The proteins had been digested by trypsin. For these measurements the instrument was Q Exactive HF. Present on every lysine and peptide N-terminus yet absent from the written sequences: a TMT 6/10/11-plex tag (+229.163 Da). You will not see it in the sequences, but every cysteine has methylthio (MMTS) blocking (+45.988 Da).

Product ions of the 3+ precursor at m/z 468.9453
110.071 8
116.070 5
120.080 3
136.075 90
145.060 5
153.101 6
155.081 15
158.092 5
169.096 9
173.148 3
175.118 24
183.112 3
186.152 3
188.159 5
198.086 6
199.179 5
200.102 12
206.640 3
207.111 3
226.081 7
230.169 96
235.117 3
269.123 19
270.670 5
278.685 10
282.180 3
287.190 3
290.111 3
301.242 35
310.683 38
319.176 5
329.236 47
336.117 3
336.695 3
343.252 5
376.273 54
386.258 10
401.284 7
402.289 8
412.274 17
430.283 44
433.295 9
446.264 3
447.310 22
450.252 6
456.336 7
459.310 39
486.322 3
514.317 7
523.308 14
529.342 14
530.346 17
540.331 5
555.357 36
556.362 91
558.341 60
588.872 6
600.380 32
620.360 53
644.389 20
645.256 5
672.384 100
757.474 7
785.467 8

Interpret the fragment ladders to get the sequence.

The uncharged mass of the precursor at m/z 468.9453 (3+) is 1403.814 Da.

Stepping through the y ions from the C-terminus, beginning from water plus a proton (19.018):
y1 376.273: +357.255 = K(+229.16)
y2 523.308: +147.035 = M(+15.99)
y3 620.360: +97.052 = P
Remainder from the last y ion to MH+: 784.46 = residues left unassigned

b fragments, read from the N-terminus, starting with one proton (1.007):
b1 329.236: +328.229 = V with the terminal +229.16
b2 430.283: +101.047 = T
b3 558.341: +128.058 = Q
b4 672.384: +114.043 = N
b5 785.467: +113.083 = L/I
Remainder from the last b ion to MH+ minus water: 601.34 = residues left unassigned

The match is the peptide VTQNLPM[+15.9949]K. Its calculated mass is 1403.821 Da. These steps cannot tell L from I.

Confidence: high, 99%
Assigned peaks:
tag ion	230.169
y3-CH4SO²⁺	278.685
a1	301.242
y3²⁺	310.683
b1	329.236
y1	376.273
a2	402.289
b2-H2O	412.274
b2	430.283
y2-CH4SO	459.310
y2	523.308
a3	530.346
b3-H2O	540.331
y3-CH4SO	556.362
b3	558.341
y3	620.360
a4	644.389
b4	672.384
a5	757.474
b5	785.467